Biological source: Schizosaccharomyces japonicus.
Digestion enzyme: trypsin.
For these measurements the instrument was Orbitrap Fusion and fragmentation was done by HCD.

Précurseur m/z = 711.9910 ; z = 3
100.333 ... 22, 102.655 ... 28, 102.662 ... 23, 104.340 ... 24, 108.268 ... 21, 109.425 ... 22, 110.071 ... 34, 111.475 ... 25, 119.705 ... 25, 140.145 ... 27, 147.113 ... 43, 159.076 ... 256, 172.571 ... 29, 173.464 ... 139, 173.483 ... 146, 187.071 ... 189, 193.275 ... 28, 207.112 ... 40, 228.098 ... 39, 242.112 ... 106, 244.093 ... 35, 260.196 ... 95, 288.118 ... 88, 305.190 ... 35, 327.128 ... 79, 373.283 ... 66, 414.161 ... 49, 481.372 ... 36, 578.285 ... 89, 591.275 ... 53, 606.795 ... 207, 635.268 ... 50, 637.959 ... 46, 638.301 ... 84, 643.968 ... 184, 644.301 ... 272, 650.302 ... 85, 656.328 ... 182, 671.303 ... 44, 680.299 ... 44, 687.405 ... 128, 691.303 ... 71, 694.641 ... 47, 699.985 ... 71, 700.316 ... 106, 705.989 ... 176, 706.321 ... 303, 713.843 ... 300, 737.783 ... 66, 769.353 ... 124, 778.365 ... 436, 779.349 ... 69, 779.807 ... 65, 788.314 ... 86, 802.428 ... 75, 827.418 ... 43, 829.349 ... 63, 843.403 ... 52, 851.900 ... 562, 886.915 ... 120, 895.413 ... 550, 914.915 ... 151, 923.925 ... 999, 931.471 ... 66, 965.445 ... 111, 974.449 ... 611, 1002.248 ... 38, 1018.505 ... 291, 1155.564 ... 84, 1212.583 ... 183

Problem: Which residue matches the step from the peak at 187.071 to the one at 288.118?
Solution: Observed difference: 101.047. Matching residue: threonine (T). Residue mass: 101.048.

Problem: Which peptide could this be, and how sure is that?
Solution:
1. DATGSFEDVGHSEDAQDILK (near certain)

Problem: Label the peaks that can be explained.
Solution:
* 110.071 = imm(H)
* 147.113 = y1
* 159.076 = a2
* 187.071 = b2
* 244.093 = internal-QD
* 260.196 = y2
* 288.118 = b3
* 327.128 = b4-H2O
* 373.283 = y3
* 414.161 = b5-H2O
* 578.285 = y10 2+
* 606.795 = y11 2+
* 656.328 = y12 2+
* 687.405 = y6
* 705.989 = precursor-H2O 3+
* 706.321 = precursor-H2O 3+ M+1
* 713.843 = y13 2+
* 769.353 = y14-H2O 2+
* 778.365 = y14 2+
* 802.428 = y7
* 851.900 = y15 2+
* 895.413 = y16 2+
* 914.915 = y17-H2O 2+
* 923.925 = y17 2+
* 931.471 = y8
* 965.445 = y18-H2O 2+
* 974.449 = y18 2+
* 1018.505 = y9
* 1155.564 = y10
* 1212.583 = y11

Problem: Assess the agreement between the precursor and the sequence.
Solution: Theory gives m/z 711.9906; the error is then +0.6 ppm.

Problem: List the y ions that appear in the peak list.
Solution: y1, y2, y3, y6, y7, y8, y9, y10, y11, y12, y13, y14, y15, y16, y17 and y18.